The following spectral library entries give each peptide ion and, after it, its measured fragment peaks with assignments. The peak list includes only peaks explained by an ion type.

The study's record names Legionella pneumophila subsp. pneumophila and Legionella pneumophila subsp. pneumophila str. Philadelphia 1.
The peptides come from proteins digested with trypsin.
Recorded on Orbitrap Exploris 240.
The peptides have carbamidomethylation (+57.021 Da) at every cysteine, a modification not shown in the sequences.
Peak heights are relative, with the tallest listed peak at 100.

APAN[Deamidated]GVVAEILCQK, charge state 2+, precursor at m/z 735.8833
129.102 : 11.9 y1-H2O+, 130.086 : 6.6 y1-NH3+, 133.042 : 7.5 C(cam) immonium, 141.102 : 83.5 a2+, 147.113 : 11.3 y1+
169.097 : 88.0 b2+, 240.134 : 23.4 b3+, 257.160 : 11.3 y2-H2O+, 258.143 : 14.9 y2-NH3+, 272.124 : 7.3 internal N[Deamidated]GV
275.170 : 13.1 y2+, 284.124 : 57.9 internal PAN[Deamidated], 289.097 : 11.4 internal CQ, 341.145 : 28.6 internal PAN[Deamidated]G, 343.162 : 7.1 internal AN[Deamidated]GV
355.161 : 25.4 b4+, 418.176 : 8.0 y3-NH3+, 435.201 : 58.2 y3+, 440.212 : 34.4 internal PAN[Deamidated]GV, 483.255 : 41.6 a6+
511.250 : 26.6 b6+, 539.283 : 13.6 internal PAN[Deamidated]GVV, 548.286 : 47.6 y4+, 610.316 : 13.4 b7+, 661.370 : 31.0 y5+
700.368 : 18.7 y13++, 790.412 : 26.7 y6+, 810.399 : 12.1 b9+, 861.448 : 83.5 y7+, 923.475 : 7.5 b10+
960.517 : 100.0 y8+, 1059.588 : 14.7 y9+, 1116.603 : 33.5 y10+, 1231.634 : 39.4 y11+, 1302.674 : 42.2 y12+
How sure: very high